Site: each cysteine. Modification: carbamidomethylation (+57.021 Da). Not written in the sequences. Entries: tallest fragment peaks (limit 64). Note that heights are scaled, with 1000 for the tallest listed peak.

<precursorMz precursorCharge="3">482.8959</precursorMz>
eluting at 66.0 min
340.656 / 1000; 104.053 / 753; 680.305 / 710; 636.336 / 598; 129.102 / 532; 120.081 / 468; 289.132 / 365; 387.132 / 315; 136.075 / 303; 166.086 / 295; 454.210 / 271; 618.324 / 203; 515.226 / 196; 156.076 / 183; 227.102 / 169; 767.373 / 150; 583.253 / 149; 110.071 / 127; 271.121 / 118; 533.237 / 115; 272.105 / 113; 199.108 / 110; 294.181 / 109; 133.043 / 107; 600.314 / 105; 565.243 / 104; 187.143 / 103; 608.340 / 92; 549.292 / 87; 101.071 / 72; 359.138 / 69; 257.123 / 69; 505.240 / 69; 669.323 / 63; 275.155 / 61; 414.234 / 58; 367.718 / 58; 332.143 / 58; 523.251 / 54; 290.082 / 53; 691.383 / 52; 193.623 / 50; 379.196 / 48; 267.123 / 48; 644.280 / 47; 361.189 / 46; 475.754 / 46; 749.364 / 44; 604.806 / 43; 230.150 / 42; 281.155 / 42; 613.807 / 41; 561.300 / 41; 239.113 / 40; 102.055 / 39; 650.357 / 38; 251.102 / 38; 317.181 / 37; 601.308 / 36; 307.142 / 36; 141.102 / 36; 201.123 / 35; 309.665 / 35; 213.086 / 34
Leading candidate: KSYLSGMPECKF (prob. 99%)
Mods: only the fixed ones; Mass error: -1.7 ppm; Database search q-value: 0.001; Source protein: AP-2 complex subunit mu (AP2M1, Q96CW1); Position in protein: 203-214; Organism: Homo sapiens; Specificity: one end was not made by the enzyme; Order not shown by the fragments: K1-Y3, L4-G6
Assigned peaks:
340.656 / 1000 y5++; 104.053 / 753 immonium M; 680.305 / 710 y5+; 636.336 / 598 b6+; 129.102 / 532 ?; 120.081 / 468 immonium F; 289.132 / 365 internal CK; 387.132 / 315 internal PEC; 136.075 / 303 immonium Y; 166.086 / 295 y1+; 454.210 / 271 y3+; 618.324 / 203 b6-H2O+; 515.226 / 196 internal PECK; 156.076 / 183 ?; 227.102 / 169 internal PE; 767.373 / 150 b7+; 583.253 / 149 y4+; 110.071 / 127 ?; 271.121 / 118 ?; 533.237 / 115 ?; 272.105 / 113 ?; 199.108 / 110 b2-NH3+; 294.181 / 109 y2+; 133.043 / 107 immonium C(cam); 600.314 / 105 ?; 565.243 / 104 y4-H2O+; 187.143 / 103 ?; 608.340 / 92 a6+; 549.292 / 87 ?; 101.071 / 72 ?; 359.138 / 69 ?; 257.123 / 69 ?; 505.240 / 69 ?; 669.323 / 63 ?; 275.155 / 61 ?; 414.234 / 58 ?; 367.718 / 58 ?; 332.143 / 58 y5-NH3++; 523.251 / 54 ?; 290.082 / 53 internal EC; 691.383 / 52 ?; 193.623 / 50 ?; 379.196 / 48 b3+; 267.123 / 48 ?; 644.280 / 47 ?; 361.189 / 46 b3-H2O+; 475.754 / 46 ?; 749.364 / 44 b7-H2O+; 604.806 / 43 ?; 230.150 / 42 ?; 281.155 / 42 b5-H2O++; 613.807 / 41 ?; 561.300 / 41 b5-H2O+; 239.113 / 40 ?; 102.055 / 39 immonium E; 650.357 / 38 ?; 251.102 / 38 internal SY; 317.181 / 37 ?; 601.308 / 36 ?; 307.142 / 36 ?; 141.102 / 36 ?; 201.123 / 35 internal LS; 309.665 / 35 b6-H2O++; 213.086 / 34 ?

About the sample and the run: Organism: Homo sapiens. Digestion of the proteins employed chymotrypsin. Run on Q Exactive Plus, fragmented with HCD.